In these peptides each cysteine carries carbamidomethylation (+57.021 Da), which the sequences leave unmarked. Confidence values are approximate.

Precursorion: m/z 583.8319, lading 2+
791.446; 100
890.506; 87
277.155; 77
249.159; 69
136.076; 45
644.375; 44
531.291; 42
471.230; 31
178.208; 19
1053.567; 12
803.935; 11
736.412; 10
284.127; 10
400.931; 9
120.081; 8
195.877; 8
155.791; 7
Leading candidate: IYVFLGDLAR
Est. probability: 99%
Mods: none
Chemical formula: C56H87N13O14
Theoretical neutral mass: 1165.6495 Da
Mass error: -0.3 ppm
Bonds covered: 5 of 9
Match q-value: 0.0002
Residues whose order the peaks leave open: G6-R10
Explained peaks: 120.081 -> imm F, 136.076 -> imm Y, 249.159 -> a2, 277.155 -> b2, 531.291 -> y5, 644.375 -> y6, 791.446 -> y7, 890.506 -> y8, 1053.567 -> y9

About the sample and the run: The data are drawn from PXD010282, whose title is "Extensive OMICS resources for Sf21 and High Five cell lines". The study covers Spodoptera frugiperda and Trichoplusia ni. The sample: strain: High Five; material: cells; extract: tryptic peptides, high pH reversed-phase prefractionated; method: MaxQuant Andromeda peak list, HCD FTMS. The proteins were cleaved with trypsin. Charge deconvolution was applied to those fragments whose charge was readable.